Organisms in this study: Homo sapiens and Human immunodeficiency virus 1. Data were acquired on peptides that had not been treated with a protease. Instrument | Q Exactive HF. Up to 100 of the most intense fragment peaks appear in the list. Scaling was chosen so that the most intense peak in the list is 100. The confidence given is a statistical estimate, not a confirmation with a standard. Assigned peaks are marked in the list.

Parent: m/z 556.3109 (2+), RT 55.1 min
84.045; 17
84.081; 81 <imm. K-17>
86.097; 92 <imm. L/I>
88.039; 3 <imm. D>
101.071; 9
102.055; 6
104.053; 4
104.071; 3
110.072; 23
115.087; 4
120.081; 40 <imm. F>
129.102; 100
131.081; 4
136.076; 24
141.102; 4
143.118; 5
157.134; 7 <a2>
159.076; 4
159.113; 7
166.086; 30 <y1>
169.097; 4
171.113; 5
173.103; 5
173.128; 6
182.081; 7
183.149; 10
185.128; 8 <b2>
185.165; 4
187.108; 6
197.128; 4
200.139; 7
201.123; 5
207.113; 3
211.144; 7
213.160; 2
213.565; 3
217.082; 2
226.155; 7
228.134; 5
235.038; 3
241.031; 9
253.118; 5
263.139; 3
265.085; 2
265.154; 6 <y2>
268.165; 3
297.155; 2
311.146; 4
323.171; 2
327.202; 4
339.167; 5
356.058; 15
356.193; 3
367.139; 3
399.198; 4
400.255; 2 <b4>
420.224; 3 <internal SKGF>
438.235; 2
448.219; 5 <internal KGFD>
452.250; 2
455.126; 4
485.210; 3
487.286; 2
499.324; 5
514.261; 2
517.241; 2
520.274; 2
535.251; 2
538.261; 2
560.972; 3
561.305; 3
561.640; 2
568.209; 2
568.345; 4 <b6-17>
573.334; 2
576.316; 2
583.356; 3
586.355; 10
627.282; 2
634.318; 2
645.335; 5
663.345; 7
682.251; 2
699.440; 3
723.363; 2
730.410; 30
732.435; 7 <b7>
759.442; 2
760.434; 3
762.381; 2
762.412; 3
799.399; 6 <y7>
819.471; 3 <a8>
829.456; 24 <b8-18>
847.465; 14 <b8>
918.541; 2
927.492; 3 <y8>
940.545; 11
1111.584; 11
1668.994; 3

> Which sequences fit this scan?
LAKSKGFDVF
Probability correct: 0.99

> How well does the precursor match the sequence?
Compared with the calculated m/z (556.3109), the error amounts to -0.1 ppm.

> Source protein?
Glycylpeptide N-tetradecanoyltransferase 2 (NMT2, O60551, Homo sapiens), residues 443 to 452.